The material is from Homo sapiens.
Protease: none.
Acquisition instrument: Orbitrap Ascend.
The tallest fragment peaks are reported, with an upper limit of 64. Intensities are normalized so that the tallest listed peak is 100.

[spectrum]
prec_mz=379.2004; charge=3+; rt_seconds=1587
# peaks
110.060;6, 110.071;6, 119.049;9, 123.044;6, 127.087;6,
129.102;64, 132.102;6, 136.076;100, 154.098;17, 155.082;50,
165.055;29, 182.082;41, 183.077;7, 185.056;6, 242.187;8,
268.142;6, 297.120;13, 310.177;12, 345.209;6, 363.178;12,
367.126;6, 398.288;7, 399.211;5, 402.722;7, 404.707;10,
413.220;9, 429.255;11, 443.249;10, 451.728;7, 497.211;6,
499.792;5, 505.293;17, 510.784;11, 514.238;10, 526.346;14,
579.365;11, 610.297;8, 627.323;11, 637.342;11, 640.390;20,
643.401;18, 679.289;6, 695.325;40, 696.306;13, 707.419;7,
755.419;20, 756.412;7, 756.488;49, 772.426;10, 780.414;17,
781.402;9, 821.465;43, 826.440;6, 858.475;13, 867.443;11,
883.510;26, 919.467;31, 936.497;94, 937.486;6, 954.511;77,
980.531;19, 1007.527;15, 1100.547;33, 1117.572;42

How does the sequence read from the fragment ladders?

Precursor m/z 379.2004, charge 3+, neutral mass 1134.579 Da.

y ions read from the C-terminal end; the starting point is water plus a proton (19.018):
y1 182.082: +163.064 = Y
y2 310.177: +128.095 = K
y4 579.365: +269.188 = maybe L/I + R; order not shown
y5 707.419: +128.054 = Q
y6 821.465: +114.046 = N
y7 936.497: +115.032 = D
y8 1007.527: +71.030 = A
From the final y ion to the whole peptide (MH+): 128.06 = Q

Partial sequence: QADNQ(269.188 Da)KY.

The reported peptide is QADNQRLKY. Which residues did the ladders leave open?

- RL: calculated 269.185, observed 269.188
Peptide mass: 1134.578 Da (calculated).

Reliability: near certain, 99%
Ions assigned:
Imm-Y 136.076
y1 182.082
b2-17 183.077
internal-LK 242.187
b3-18 297.120
y2 310.177
internal-RLK 398.288
internal-NQR 399.211
y6-17^2+ 402.722
b7-18^2+ 404.707
internal-DNQR 514.238
internal-QRLK 526.346
y4 579.365
b6-18 695.325
b6-17 696.306
y5 707.419
y6 821.465
y7-17 919.467
y7 936.497
b8-17 937.486
b8 954.511
y8 1007.527